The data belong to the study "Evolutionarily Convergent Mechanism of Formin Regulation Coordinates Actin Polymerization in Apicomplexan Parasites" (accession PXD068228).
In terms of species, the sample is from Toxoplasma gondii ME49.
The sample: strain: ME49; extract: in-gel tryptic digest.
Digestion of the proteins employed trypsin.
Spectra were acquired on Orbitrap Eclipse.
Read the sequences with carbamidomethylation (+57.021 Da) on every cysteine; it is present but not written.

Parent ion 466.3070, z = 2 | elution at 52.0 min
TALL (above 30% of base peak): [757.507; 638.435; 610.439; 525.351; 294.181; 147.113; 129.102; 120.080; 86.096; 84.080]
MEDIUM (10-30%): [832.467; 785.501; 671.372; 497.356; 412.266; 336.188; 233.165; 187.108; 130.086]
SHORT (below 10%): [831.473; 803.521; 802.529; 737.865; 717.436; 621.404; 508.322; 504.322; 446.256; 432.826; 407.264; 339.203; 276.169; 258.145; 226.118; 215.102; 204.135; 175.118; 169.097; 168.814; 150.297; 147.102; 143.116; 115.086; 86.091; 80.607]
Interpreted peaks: {"147.113": "y1", "294.181": "y2", "407.264": "y3", "412.266": "b4", "525.351": "b5", "638.435": "b6", "785.501": "b7", "129.102": "y1-H2O", "130.086": "y1-NH3", "276.169": "y2-H2O", "508.322": "b5-NH3", "621.404": "b6-NH3", "497.356": "a5", "610.439": "a6", "757.507": "a7", "84.080": "Imm-K-NH3", "86.096": "Imm-L/I", "120.080": "Imm-F"}
Rank 1: RLAALLFK (98%)
Mass error: -2.2 ppm
Cleavages seen: 4 of 7
Protein: Clathrin heavy chain (TGME49_290950, S8G8J0)
Position in protein: 1547-1554
Neutral mass: 930.599 Da